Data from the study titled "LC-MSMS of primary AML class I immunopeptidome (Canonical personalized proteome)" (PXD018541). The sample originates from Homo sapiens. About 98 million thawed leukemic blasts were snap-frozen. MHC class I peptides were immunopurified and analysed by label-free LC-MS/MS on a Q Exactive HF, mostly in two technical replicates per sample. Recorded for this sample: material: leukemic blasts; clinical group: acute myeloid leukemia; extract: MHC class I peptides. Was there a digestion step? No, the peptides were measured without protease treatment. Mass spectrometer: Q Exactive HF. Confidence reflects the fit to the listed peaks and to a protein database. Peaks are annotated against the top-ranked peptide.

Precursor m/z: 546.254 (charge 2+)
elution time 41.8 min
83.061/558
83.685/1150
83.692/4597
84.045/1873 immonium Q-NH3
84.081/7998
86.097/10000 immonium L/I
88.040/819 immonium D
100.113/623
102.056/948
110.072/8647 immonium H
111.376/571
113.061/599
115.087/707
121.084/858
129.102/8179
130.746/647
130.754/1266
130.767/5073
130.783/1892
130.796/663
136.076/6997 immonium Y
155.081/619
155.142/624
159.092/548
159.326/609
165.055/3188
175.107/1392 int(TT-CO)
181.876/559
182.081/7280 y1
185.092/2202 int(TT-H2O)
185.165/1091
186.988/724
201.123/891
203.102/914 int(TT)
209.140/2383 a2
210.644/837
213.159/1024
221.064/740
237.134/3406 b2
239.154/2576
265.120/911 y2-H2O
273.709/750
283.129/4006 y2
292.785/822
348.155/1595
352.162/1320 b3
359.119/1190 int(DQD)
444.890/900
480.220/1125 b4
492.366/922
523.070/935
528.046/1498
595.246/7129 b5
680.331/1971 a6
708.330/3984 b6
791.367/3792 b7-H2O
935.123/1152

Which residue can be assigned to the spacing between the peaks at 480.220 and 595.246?
Here the gap is 115.026, a match for aspartate (D) with its residue mass of 115.027.

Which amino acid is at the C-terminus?
Y (tyrosine).

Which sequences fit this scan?
1. HVDQDLTTY (confident, 99%)

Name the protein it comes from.
Cyclin-dependent kinase 6 (CDK6, Q00534), residues 100 to 108.

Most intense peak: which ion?
You are looking at immonium L/I at m/z 86.097, which corresponds to the immonium ion of leucine or isoleucine.

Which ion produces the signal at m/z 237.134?
The signal at m/z 237.134 corresponds to b2, namely the first 2 residues (HV), charge 1+.

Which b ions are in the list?
b2, b3, b4, b5 and b6.